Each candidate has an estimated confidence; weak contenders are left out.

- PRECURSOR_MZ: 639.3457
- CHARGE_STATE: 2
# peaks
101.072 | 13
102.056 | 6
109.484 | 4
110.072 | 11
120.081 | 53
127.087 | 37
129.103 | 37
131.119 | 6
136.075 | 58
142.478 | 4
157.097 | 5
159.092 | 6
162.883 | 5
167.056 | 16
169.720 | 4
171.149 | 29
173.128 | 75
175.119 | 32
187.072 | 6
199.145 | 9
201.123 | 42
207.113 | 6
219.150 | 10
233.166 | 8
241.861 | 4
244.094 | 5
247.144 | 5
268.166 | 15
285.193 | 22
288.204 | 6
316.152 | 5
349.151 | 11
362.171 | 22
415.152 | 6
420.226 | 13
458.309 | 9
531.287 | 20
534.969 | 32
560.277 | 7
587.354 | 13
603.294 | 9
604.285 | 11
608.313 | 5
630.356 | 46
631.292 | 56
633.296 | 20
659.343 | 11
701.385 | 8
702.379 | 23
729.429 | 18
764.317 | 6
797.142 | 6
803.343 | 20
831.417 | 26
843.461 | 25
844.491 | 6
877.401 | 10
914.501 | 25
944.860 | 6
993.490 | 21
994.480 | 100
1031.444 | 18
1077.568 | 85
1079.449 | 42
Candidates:
1) TVYANVVGEGLR [almost certain, 99%]
Modifications: none; Monoisotopic mass: 1276.6776 Da; Error: -0.5 ppm; Intensity explained: 35%; Backbone bonds with an ion: 8 of 11; Protein match: AMB antimetabolite synthetase AmbE (ambE, Q9I1H3); Residues: 623-634; Observed mass: 1276.677 Da; Order taken from the database: T1-V2, G8-G10
Matched peaks: imm. E = 102.06 | imm. Y = 136.08 | a2 = 173.13 | y1 = 175.12 | b2 = 201.12 | int. GEG = 244.09 | y2 = 288.20 | int. YAN = 349.15 | y5 = 531.29 | y6 = 630.36 | y7 = 729.43 | y8 = 843.46 | y9 = 914.50 | y10 = 1077.57

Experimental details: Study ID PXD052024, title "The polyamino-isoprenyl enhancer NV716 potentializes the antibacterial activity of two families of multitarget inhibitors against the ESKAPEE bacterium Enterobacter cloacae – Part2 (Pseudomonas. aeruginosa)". Sample: Pseudomonas aeruginosa BWHPSA046. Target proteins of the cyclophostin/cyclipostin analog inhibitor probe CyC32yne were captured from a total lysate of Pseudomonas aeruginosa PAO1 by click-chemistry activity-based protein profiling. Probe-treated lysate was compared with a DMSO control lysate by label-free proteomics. Experimental condition: strain: PAO1; material: total cell lysate; extract: streptavidin enrichment of desthiobiotin-clicked proteins. Peptides were produced with trypsin as the protease. The instrument in this experiment was Q Exactive Plus. Peaks come from MaxQuant's processed lists, in which most multiply charged fragments are given as 1+.